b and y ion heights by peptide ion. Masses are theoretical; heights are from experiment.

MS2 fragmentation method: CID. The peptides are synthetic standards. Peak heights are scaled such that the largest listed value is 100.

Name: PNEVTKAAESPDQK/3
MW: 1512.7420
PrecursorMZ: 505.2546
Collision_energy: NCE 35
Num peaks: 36
147.113 1 y1
212.103 9 b2
244.129 3 y4^2
275.171 23 y2
287.645 1 y5^2
335.182 1 b6^2
341.146 8 b3
352.167 1 y6^2
370.701 3 b7^2
387.685 2 y7^2
390.198 2 y3
406.219 2 b8^2
423.204 3 y8^2
440.214 7 b4
470.740 5 b9^2
487.251 17 y4
514.256 5 b10^2
537.775 9 y10^2
541.262 5 b5
562.783 1 b11^2
574.283 13 y5
587.309 17 y11^2
620.296 100 b12^2
651.830 38 y12^2
669.357 5 b6
684.326 3 b13^2
703.326 8 y6
708.852 36 y13^2
740.394 2 b7
774.363 7 y7
811.431 1 b8
845.400 5 y8
940.473 3 b9
1027.505 2 b10
1074.543 1 y10
1124.558 1 b11

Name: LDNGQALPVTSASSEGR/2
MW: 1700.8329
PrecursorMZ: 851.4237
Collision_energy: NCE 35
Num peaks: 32
343.161 1 b3
361.183 1 y3
400.183 1 b4
447.220 1 y9^2
448.215 2 y4
495.746 1 y10^2
528.241 1 b5
535.247 3 y5
552.288 1 y11^2
599.278 4 b6
606.284 3 y6
680.347 1 y14^2
693.316 6 y7
712.362 7 b7
737.368 2 y15^2
794.364 13 y8
809.415 1 b8
893.432 1 y9
908.484 3 b9
990.485 100 y10
1009.531 1 b10
1096.563 1 b11
1103.569 17 y11
1167.600 1 b12
1174.606 11 y12
1254.632 1 b13
1302.665 1 y13
1341.664 1 b14
1359.686 3 y14
1470.707 1 b15
1473.729 1 y15
1527.729 1 b16

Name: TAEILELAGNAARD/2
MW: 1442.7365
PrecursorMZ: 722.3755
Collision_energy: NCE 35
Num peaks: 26
290.146 8 y2
302.135 2 b3
361.183 8 y3
394.206 1 y8^2
415.219 3 b4
432.220 6 y4
515.270 1 y10^2
528.303 4 b5
546.263 9 y5
603.284 41 y6
636.333 2 y12^2
655.857 100 b13^2
657.345 12 b6
674.322 17 y7
770.429 12 b7
787.406 10 y8
841.467 29 b8
898.488 8 b9
916.448 10 y9
1012.531 6 b10
1029.532 7 y10
1083.568 10 b11
1142.616 2 y11
1154.605 12 b12
1271.659 1 y12
1310.706 1 b13

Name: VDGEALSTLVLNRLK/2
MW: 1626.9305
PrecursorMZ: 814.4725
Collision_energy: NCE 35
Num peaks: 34
260.197 2 y2
272.124 1 b3
401.167 3 b4
416.298 8 y3
428.292 1 y7^2
472.204 4 b5
522.332 4 y9^2
530.341 20 y4
578.874 9 y10^2
585.288 7 b6
614.393 25 y11^2
643.425 49 y5
672.320 3 b7
678.914 5 y12^2
684.878 7 b13^2
707.425 100 y13^2
741.420 3 b14^2
742.493 45 y6
764.938 13 y14^2
773.368 9 b8
855.577 29 y7
886.452 7 b9
956.625 30 y8
985.520 6 b10
1043.657 73 y9
1098.604 2 b11
1156.741 24 y10
1212.647 1 b12
1227.778 12 y11
1356.821 1 y12
1368.748 8 b13
1413.842 1 y13
1481.832 7 b14
1528.869 1 y14

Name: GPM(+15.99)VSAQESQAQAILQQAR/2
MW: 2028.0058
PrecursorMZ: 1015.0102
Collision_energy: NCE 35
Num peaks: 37
302.117 1 b3
374.215 16 y3
401.185 3 b4
488.217 4 b5
502.273 32 y4
559.254 6 b6
607.336 1 y11^2
615.357 100 y5
687.313 10 b7
728.441 42 y6
771.405 3 y14^2
799.478 61 y7
814.921 2 y15^2
816.356 21 b8
864.455 2 y16^2
903.388 4 b9
927.537 49 y8
937.973 6 y17^2
986.499 18 y18^2
998.574 44 y9
1031.446 8 b10
1102.483 16 b11
1126.633 23 y10
1213.665 75 y11
1230.542 27 b12
1301.579 19 b13
1342.707 44 y12
1414.663 54 b14
1470.766 29 y13
1527.747 26 b15
1541.803 20 y14
1628.835 22 y15
1655.806 15 b16
1727.903 7 y16
1783.864 6 b17
1854.901 9 b18
1874.939 1 y17

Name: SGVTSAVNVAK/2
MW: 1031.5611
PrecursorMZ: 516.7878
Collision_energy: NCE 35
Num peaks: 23
145.061 1 b2
147.113 1 y1
218.150 7 y2
244.129 22 b3
301.187 1 y6^2
317.218 6 y3
345.177 21 b4
395.227 5 y8^2
431.261 23 y4
432.209 14 b5
444.761 20 y9^2
473.272 1 y10^2
503.246 16 b6
530.330 31 y5
601.367 29 y6
602.314 16 b7
688.399 48 y7
716.357 2 b8
789.446 100 y8
815.426 9 b9
886.463 9 b10
888.515 3 y9
945.536 1 y10

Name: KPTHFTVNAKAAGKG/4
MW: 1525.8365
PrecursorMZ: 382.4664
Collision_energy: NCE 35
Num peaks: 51
131.081 1 y3^2
166.600 1 y4^2
177.780 1 y6^3
202.119 2 y5^2
204.134 1 y2
204.448 1 b5^3
226.155 1 b2
232.634 1 b4^2
239.473 1 y8^3
261.156 1 y3
266.166 1 y6^2
271.154 1 b7^3
272.496 1 y9^3
301.685 1 y7^2
306.169 2 b5^2
306.179 2 y10^3
309.168 1 b8^3
327.203 1 b3
332.193 3 y4
355.201 14 y11^3
356.692 2 b6^2
358.706 2 y8^2
400.888 5 y12^3
403.230 8 y5
406.227 1 b7^2
408.240 6 y9^2
434.570 3 y13^3
441.910 2 b13^3
458.764 14 y10^2
463.248 1 b8^2
464.262 4 b4
466.921 100 y14^3
484.609 1 b14^3
498.767 3 b9^2
531.325 1 y6
532.298 7 y11^2
562.814 1 b10^2
598.333 1 b11^2
600.828 3 y12^2
602.362 1 y7
611.330 1 b5
651.352 1 y13^2
662.362 1 b13^2
712.378 1 b6
716.405 1 y8
726.410 1 b14^2
811.446 1 b7
815.473 1 y9
916.521 1 y10
925.489 1 b8
996.526 1 b9

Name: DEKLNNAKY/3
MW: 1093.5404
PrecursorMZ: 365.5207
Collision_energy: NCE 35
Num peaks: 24
182.081 9 y1
187.090 1 b3^2
191.110 1 y3^2
243.632 1 b4^2
245.077 19 b2
248.132 4 y4^2
300.653 5 b5^2
305.153 6 y5^2
310.176 13 y2
357.674 4 b6^2
361.695 1 y6^2
373.172 1 b3
381.213 21 y3
393.193 3 b7^2
425.743 100 y7^2
457.241 5 b8^2
486.256 3 b4
490.264 5 y8^2
495.256 16 y4
600.299 3 b5
609.299 1 y5
714.342 1 b6
722.383 1 y6
785.379 1 b7

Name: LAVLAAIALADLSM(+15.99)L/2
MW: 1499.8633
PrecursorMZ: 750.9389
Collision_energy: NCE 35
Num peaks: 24
279.137 11 y2
284.197 4 b3
366.169 16 y3
397.281 4 b4
468.318 9 b5
479.253 8 y4
539.355 34 b6
594.280 42 y5
652.439 93 b7
665.317 67 y6
723.476 79 b8
778.401 64 y7
836.560 75 b9
849.439 100 y8
907.598 58 b10
962.523 24 y9
1022.624 15 b11
1033.560 15 y10
1104.597 10 y11
1135.708 50 b12
1217.681 9 y12
1222.741 17 b13
1369.776 14 b14
1387.786 1 y14

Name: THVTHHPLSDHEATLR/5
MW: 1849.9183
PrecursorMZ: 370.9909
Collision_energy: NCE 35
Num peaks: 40
120.061 2 b2^2
175.119 17 y1
195.129 3 y3^2
220.119 2 b4^2
238.454 4 b6^3
239.114 10 b2
281.144 2 y7^3
288.203 14 y2
295.169 2 y5^2
308.500 7 b8^3
310.154 3 y8^3
337.510 5 b9^3
338.182 6 b3
357.178 47 b6^2
363.698 45 y6^2
380.200 66 y10^3
389.251 25 y3
405.704 3 b7^2
421.539 43 b11^3
425.886 7 y11^3
460.288 24 y4
462.246 7 b8^2
464.728 100 y8^2
471.573 15 y12^3
488.232 8 b13^3
505.255 3 y13^3
521.270 9 y9^2
521.915 8 b14^3
538.278 1 y14^3
559.609 3 b15^3
563.275 12 b10^2
576.289 16 b5
589.330 6 y5
631.805 1 b11^2
696.326 1 b12^2
713.348 2 b6
726.389 1 y6
838.911 1 b15^2
841.416 1 y7
928.448 1 y8

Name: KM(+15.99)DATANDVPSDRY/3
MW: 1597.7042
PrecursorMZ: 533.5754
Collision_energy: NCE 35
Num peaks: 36
182.081 4 y1
196.086 1 b3^2
227.108 1 y3^2
270.624 1 y4^2
276.138 1 b2
282.128 1 b5^2
317.647 1 b6^2
319.151 41 y5^2
338.182 1 y2
368.685 4 y6^2
374.668 1 b7^2
426.198 2 y7^2
432.182 15 b8^2
453.209 2 y3
462.202 7 b4
481.716 63 b9^2
518.738 5 y9^2
540.241 5 y4
563.249 1 b5
569.262 1 y10^2
573.758 1 b11^2
604.781 1 y11^2
631.272 1 b12^2
634.286 2 b6
637.294 100 y5
709.322 4 b13^2
735.812 2 y13^2
736.362 9 y6
748.329 1 b7
851.389 1 y7
863.356 13 b8
962.425 18 b9
965.432 1 y8
1036.469 1 y9
1059.478 1 b10
1208.554 1 y11

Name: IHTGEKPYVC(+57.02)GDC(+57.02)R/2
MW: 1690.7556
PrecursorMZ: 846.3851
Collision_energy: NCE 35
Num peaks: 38
251.150 6 b2
335.150 41 y2
352.198 5 b3
382.208 1 b7^2
409.219 1 b4
450.177 1 y3
463.740 1 b8^2
465.184 1 y7^2
507.198 2 y4
513.274 1 b9^2
513.710 1 y8^2
538.262 13 b5
577.758 1 y9^2
593.290 1 b10^2
621.800 1 b11^2
642.279 1 y10^2
666.357 18 b6
667.229 15 y5
670.790 3 y11^2
679.314 1 b12^2
721.314 35 y12^2
759.329 1 b13^2
763.410 2 b7
766.297 6 y6
789.843 20 y13^2
926.473 2 b8
929.360 3 y7
1025.542 9 b9
1026.413 100 y8
1154.508 21 y9
1185.572 2 b10
1242.594 1 b11
1283.551 3 y10
1340.572 21 y11
1357.620 43 b12
1441.620 18 y12
1517.651 1 b13
1578.679 1 y13

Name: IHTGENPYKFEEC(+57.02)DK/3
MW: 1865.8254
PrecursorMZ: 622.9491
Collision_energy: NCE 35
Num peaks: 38
205.113 1 b4^2
211.589 1 y3^2
251.150 15 b2
262.140 1 y2
276.110 1 y4^2
326.656 1 b6^2
340.631 1 y5^2
352.198 2 b3
375.182 1 b7^2
409.219 1 b4
414.166 2 y6^2
422.170 4 y3
456.714 1 b8^2
478.213 3 y7^2
520.762 3 b9^2
538.262 2 b5
551.213 5 y4
594.296 5 b10^2
608.271 8 y9^2
652.305 3 b6
658.817 1 b11^2
665.293 11 y10^2
680.256 4 y5
723.338 3 b12^2
729.814 1 y11^2
749.358 1 b7
758.325 23 y12^2
803.354 1 b13^2
808.849 100 y13^2
827.324 16 y6
860.867 3 b14^2
877.378 3 y14^2
912.421 2 b8
955.419 5 y7
1040.516 1 b9
1118.482 1 y8
1215.535 1 y9
1329.578 1 y10